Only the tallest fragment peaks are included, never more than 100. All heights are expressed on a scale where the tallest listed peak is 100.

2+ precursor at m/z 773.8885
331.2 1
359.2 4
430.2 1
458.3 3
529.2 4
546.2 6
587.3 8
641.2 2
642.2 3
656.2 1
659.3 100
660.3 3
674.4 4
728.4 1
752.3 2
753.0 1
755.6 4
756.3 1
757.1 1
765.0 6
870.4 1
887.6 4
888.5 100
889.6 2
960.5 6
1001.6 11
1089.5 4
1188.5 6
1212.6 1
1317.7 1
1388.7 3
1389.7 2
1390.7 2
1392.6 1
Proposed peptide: [TMT6plex]-EVESVDLPNC[Carbamidomethyl]R
Estimated confidence: confident
Could also be: none found
PTMs: a TMT 6/10/11-plex tag on the N-terminus and carbamidomethylation on C10
Monoisotopic mass: 1545.7660 Da
Explained intensity: 92%
Bond coverage: 7 of 10
From protein: Serum paraoxonase/arylesterase 2 (Pon2, Q6AXM8)
Location: 33-43
Labelled peaks:
546.2 → y4
659.3 → y5
960.5 → y8
1089.5 → y9
1188.5 → y10
359.2 → b1
458.3 → b2
587.3 → b3
674.4 → b4
888.5 → b6
1001.6 → b7
1212.6 → b9
529.2 → y4-NH3
641.2 → y5-H2O
642.2 → y5-NH3
755.6 → b5-H2O
765.0 → parent-H2O²⁺
660.3 → y5 13C
889.6 → b6 13C

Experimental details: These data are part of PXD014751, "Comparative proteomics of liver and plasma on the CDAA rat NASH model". Species sampled: Rattus norvegicus. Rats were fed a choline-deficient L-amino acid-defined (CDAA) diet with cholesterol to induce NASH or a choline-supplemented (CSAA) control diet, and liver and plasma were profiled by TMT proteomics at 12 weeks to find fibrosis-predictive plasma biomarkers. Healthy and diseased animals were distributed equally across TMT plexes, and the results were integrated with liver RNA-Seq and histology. Experimental condition: strain: Han Wistar (RjHan:WI); time: 12 weeks on diet; diet: CDAA and CSAA animals mixed in one TMT plex. The peptides come from proteins digested with trypsin. The fragmentation method was CID, and the measurements were made on Orbitrap Fusion Lumos. Fragment masses are of low resolution, good to about 0.5 m/z.